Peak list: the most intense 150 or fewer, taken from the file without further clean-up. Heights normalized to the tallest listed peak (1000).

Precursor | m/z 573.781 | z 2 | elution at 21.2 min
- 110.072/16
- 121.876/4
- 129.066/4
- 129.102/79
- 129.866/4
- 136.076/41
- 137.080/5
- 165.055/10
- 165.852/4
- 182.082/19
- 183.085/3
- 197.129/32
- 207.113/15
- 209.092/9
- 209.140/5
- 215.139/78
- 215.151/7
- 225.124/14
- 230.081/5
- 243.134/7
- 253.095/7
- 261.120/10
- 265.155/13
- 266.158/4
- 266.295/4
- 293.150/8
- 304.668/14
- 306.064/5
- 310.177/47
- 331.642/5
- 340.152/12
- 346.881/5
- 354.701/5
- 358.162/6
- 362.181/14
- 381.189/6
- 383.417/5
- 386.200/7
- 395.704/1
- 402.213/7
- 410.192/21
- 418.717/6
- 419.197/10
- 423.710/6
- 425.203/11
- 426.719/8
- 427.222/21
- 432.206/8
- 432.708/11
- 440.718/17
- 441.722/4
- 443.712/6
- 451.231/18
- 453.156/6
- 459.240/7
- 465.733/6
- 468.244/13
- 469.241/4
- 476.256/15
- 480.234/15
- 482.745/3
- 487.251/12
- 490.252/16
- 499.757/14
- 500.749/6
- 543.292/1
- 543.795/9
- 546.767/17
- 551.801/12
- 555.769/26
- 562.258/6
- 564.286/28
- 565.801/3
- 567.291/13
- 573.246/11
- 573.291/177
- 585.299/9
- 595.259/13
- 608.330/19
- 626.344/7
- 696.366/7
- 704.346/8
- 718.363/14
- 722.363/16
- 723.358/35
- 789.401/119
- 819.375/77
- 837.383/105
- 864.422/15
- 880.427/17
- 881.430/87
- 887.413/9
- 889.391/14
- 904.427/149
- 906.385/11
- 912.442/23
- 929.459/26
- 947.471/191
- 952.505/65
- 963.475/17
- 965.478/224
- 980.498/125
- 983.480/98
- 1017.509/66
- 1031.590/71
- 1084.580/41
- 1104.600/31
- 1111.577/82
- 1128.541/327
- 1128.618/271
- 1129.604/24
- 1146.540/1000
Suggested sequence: ELDARHDKY
Chance of being right: 99%
PTMs: none; Elemental formula: C49H75N15O17; Monoisotopic mass: 1145.5465 Da; Matched intensity: 30%; Backbone bonds with an ion: 8 of 8; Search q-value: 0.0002; Species: Homo sapiens; Residues the ladder does not order: none
Annotation: 110.07 is immonium H | 136.08 is immonium Y | 137.08 is immonium Y 13C | 182.08 is y1 | 183.09 is y1 13C | 215.14 is a2 | 225.12 is b2-H2O | 243.13 is b2 | 293.15 is b5++ | 310.18 is y2 | 340.15 is b3-H2O | 358.16 is b3 | 381.19 is internal HDK | 386.20 is y6-H2O++ | 410.19 is b7-H2O++ | 419.20 is b7++ | 425.20 is y3 | 443.71 is y7-H2O++ | 480.23 is internal DARH | 500.75 is y8-NH3++ | 562.26 is y4 | 567.29 is b5-H2O | 585.30 is b5 | 704.35 is b6-H2O | 718.36 is y5 | 722.36 is b6 | 789.40 is y6 | 819.38 is b7-H2O | 837.38 is b7 | 904.43 is y7 | 947.47 is b8-H2O | 965.48 is b8 | 1017.51 is y8
Looks chimeric with: YATDRKETY (2+), giving 696.37 is y5 | 864.42 is b7 | 912.44 is y7 | 983.48 is y8

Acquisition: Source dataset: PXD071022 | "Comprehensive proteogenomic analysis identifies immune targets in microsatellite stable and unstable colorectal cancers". The sample comes from Homo sapiens. The sample: material: primary tumor tissue (colon); clinical group: colorectal adenocarcinoma; extract: HLA class I peptides (W6/32 immunoprecipitation). Data were acquired on peptides that had not been treated with a protease. Data acquired on Orbitrap Ascend.